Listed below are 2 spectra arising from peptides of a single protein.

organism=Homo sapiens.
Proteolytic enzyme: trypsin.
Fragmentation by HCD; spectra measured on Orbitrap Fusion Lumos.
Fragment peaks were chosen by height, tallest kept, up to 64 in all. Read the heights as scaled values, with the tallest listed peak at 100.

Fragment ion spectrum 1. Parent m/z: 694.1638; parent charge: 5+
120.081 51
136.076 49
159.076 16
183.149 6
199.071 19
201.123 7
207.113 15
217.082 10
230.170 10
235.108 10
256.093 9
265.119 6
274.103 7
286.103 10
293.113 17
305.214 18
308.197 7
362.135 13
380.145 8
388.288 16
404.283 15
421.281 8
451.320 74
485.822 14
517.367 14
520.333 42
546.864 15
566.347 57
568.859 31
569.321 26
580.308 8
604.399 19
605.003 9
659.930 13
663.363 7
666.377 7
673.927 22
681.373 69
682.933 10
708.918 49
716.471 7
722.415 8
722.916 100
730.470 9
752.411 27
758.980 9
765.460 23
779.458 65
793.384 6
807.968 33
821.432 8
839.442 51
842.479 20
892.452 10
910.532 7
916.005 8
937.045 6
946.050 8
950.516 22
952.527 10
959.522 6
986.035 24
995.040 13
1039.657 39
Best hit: (tmtpro)-VLSPLRS(ph)PPLIGSESAYESFLSADDK(tmtpro), probability 0.98
Fragment assignments:
mz,ion
722.92,b10++
451.32,y1
681.37,y3
779.46,b11++
566.35,y2
839.44,y5
120.08,immonium F
136.08,immonium Y
520.33,b7-H3PO4++
1039.66,b7-H3PO4
807.97,b12++
568.86,b8-H3PO4++
752.41,y4
569.32,b7++
986.04,b16-H2O++
950.52,b15-H2O++
673.93,b10-H3PO4++
842.48,b13-H2O++
604.40,b3
199.07,int. SE-H2O
305.21,tag ion
293.11,int. YE
159.08,int. SA
404.28,b1
207.11,int. AY-CO
485.82,b6++
517.37,b2
362.14,int. YES-H2O
995.04,b16++
217.08,int. SE
952.53,y6
235.11,int. AY
730.47,b11-H3PO4++
758.98,b12-H3PO4++
256.09,int. GSE-H2O
380.15,int. YES
821.43,y5-H2O
421.28,int. PPLI
916.01,b14++
946.05,b16-H3PO4++
910.53,b15-H3PO4++
308.20,int. PPL
201.12,int. LS
663.36,y3-H2O
274.10,int. GSE
666.38,b9++
265.12,int. YE-CO
959.52,b15++

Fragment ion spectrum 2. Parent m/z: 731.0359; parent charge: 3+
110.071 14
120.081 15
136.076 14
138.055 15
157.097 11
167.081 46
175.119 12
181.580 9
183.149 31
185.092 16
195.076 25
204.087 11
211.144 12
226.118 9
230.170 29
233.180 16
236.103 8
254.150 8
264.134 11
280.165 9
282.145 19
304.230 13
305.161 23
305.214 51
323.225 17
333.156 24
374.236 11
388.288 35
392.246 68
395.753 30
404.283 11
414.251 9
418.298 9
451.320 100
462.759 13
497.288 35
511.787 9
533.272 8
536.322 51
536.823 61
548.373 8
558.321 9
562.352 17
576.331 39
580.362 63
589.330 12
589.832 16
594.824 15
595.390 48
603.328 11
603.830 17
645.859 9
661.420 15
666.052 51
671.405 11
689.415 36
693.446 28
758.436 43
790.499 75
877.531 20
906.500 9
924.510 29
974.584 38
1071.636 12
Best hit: (tmtpro)-SPSLS(ph)PS(ph)PPSPLEK(tmtpro), probability 0.99
Fragment assignments:
mz,ion
451.32,y1
790.50,y4
392.25,b1
580.36,y2
536.82,y7++ iso1
305.21,tag ion
536.32,y7++
167.08,int. PS-H2O
758.44,b5-H3PO4
576.33,b3
974.58,y6
689.42,b4
183.15,int. PL-CO
395.75,y4++
693.45,y3
877.53,y5
282.15,int. PPS
562.35,y2-H2O
185.09,int. PS
661.42,a4
211.14,int. PL
1071.64,y7
264.13,int. PPS-H2O
157.10,int. PS-CO
671.41,b4-H2O
558.32,b3-H2O

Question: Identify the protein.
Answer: Microtubule-associated protein 1B (MAP1B, P46821).